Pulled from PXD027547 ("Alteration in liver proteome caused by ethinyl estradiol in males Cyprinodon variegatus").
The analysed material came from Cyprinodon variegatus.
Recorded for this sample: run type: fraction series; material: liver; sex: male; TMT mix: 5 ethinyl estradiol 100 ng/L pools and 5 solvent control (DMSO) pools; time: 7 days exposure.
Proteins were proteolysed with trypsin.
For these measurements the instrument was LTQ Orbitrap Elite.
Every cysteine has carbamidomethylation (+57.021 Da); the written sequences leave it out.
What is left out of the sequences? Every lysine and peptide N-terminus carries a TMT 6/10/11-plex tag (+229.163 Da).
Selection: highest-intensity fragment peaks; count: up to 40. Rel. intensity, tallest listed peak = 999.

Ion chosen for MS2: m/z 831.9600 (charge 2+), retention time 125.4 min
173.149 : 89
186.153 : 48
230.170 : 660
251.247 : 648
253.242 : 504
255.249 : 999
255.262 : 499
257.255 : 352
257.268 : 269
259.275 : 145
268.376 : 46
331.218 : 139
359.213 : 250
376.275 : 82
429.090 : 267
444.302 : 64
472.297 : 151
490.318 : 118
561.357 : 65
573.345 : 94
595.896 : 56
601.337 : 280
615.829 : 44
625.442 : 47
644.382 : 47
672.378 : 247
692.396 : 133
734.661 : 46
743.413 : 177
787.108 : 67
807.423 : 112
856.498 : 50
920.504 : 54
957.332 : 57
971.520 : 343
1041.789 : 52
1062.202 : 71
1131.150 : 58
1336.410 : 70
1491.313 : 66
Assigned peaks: 230.170 tag ion | 331.218 a1 | 359.213 b1 | 376.275 y1 | 444.302 a2 | 472.297 b2 | 490.318 y2 | 561.357 y3 | 573.345 a3 | 601.337 b3 | 644.382 a4 | 672.378 b4 | 692.396 y4 | 743.413 b5 | 807.423 y5 | 856.498 b6 | 920.504 y6 | 971.520 b7
Suggested sequence: ELEAAIDMANK (confidence 99%)
Modified residues: only the fixed ones
Theoretical neutral mass: 1661.9064 Da
Source protein: Myosin-9 (A0A3Q2DV74)
Location: 1620-1630
Species: Cyprinodon variegatus